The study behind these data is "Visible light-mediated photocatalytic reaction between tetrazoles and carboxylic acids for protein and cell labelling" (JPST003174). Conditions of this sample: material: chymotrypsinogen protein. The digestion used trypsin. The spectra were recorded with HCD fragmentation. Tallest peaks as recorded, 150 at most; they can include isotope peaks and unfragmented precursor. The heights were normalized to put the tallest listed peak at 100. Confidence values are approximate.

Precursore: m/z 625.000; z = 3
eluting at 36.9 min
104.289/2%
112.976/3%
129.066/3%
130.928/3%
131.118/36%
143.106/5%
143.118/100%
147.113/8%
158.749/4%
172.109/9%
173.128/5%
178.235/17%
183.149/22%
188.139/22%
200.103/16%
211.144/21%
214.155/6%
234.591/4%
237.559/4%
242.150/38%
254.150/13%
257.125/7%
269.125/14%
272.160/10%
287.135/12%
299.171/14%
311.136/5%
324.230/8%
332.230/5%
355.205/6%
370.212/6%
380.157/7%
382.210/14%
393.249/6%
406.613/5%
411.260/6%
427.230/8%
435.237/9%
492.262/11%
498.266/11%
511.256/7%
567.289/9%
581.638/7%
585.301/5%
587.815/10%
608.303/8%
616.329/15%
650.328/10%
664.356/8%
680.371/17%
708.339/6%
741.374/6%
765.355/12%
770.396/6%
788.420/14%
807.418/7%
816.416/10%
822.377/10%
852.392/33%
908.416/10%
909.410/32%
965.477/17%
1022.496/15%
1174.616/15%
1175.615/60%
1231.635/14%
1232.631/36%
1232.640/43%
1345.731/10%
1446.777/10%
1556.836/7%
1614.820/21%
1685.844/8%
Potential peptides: {"LQQASLPLLSNTNC(+57.02)K(+58.01)K": "35%", "other": "65%"}
Ions assigned:
y1	147.113
a2	214.155
b2	242.150
int. ASL-H2O	254.150
int. QAS-H2O	269.125
int. ASL	272.160
int. QAS	287.135
int. LPL	324.230
b3	370.212
int. SLPL	411.260
b5-NH3	511.256
y10-NH3++	608.303
y11-H2O++	664.356
y5	708.339
y14-H2O++	807.418
y14++	816.416
y6	822.377
y7	909.410
y8	1022.496
y10	1232.631
y14-NH3	1614.820